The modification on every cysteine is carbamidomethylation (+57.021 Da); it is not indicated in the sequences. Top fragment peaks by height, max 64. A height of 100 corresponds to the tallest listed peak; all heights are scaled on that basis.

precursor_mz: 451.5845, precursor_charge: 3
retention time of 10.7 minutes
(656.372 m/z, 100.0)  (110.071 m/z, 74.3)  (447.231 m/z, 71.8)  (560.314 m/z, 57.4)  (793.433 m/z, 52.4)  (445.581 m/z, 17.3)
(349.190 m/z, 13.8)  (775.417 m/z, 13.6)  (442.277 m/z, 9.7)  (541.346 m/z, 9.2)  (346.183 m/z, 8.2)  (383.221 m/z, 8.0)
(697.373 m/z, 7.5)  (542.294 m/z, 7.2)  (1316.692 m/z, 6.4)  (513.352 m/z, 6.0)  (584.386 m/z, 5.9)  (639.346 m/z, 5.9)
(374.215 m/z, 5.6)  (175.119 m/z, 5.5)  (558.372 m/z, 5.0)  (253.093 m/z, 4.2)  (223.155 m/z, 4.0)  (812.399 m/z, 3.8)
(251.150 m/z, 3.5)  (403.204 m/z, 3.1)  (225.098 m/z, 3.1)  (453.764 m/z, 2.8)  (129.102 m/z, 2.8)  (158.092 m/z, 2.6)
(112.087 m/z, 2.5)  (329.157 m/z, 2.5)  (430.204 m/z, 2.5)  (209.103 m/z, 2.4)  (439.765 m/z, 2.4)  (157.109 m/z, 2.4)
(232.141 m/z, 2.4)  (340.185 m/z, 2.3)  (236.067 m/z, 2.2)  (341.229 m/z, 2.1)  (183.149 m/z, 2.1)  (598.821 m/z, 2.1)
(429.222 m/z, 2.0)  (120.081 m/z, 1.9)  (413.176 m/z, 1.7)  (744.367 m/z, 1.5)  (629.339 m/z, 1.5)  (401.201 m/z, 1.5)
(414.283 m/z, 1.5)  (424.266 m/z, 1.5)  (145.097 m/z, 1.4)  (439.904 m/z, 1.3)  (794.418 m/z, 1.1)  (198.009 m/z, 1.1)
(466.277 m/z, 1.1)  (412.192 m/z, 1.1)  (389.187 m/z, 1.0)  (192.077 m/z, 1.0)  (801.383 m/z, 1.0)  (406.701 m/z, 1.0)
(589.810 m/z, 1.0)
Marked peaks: 175.119 y1 | 232.141 y2 | 346.183 y3 | 447.231 y4 | 560.314 y5 | 697.373 y6 | 349.190 y6 2+ | 812.399 y7 | 406.701 y7 2+ | 598.821 y11 2+ | 341.229 b3 | 442.277 b4 | 541.346 b5 | 656.372 b6 | 793.433 b7 | 453.764 b8 2+ | 157.109 y1-H2O | 158.092 y1-NH3 | 329.157 y3-NH3 | 429.222 y4-H2O | 430.204 y4-NH3 | 340.185 y6-H2O 2+ | 424.266 b4-H2O | 639.346 b6-NH3 | 775.417 b7-H2O | 414.283 a4 | 513.352 a5 | 445.581 precursor-H2O 3+ | 223.155 int(HL-CO) | 225.098 int(DH-CO) | 251.150 int(HL) | 253.093 int(DH) | 110.071 imm. H | 112.087 imm. R-NH3
Top candidate: RLATVDHLTNGR
Posterior probability: 0.99
Close rivals: nothing close
PTMs: none | Monoisotopic mass: 1351.7320 Da | Error: -0.3 ppm | Bond coverage: 10 of 11 | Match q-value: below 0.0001 | Species: Sordaria macrospora | Measured neutral mass: 1351.732 Da | Order not fixed by the main ion series: L2-A3

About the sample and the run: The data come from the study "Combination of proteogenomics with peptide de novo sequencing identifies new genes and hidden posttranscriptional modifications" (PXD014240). The sample is from Sordaria macrospora. Sample details: strain: R19027 (wild type); genotype: wild type; genome: PRJNA391581; material: mycelium; time: 7 days; medium: BMM liquid medium; method: trypsin digestion, pH 8. Digestion: trypsin.